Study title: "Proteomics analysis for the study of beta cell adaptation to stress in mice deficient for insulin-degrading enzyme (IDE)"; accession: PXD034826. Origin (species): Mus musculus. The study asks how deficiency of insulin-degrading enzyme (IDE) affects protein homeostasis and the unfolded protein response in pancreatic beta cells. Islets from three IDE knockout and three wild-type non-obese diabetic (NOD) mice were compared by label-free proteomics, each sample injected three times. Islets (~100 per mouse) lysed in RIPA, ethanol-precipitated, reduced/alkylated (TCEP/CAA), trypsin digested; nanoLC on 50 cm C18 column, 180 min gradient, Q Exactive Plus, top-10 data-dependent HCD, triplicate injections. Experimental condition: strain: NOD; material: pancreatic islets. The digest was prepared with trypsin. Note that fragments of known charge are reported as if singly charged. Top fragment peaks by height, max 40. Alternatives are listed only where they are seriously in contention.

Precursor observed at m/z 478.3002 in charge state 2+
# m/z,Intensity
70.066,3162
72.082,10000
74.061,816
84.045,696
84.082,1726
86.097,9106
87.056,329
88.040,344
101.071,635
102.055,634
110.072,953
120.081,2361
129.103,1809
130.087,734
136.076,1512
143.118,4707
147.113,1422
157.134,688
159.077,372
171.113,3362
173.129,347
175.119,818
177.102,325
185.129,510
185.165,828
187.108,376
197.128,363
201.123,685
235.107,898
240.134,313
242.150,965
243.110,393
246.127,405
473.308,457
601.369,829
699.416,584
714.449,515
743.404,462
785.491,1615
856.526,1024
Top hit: VAALQNLVK
Certainty: high
Mods: none
Precursor mass error: -0.4 ppm
Share of listed intensity explained: 71%
Backbone bonds with an ion: 6 of 8
From protein: Importin subunit beta-1 (Kpnb1, P70168)
Residues: 235-243
Protein's organism: Mus musculus
Observed mass: 954.586 Da
Order not fixed by the main ion series: N6-V8
Peak labels: {"72.082": "imm V", "86.097": "imm L/I", "143.118": "a2", "171.113": "b2", "129.103": "y1-H2O", "84.082": "imm K-NH3", "785.491": "y7", "147.113": "y1", "856.526": "y8", "242.150": "b3", "601.369": "y5", "130.087": "y1-NH3", "84.045": "imm Q-NH3", "157.134": "AL-CO internal", "101.071": "imm Q", "714.449": "y6", "185.129": "AL internal", "473.308": "y4", "243.110": "QN internal", "87.056": "imm N"}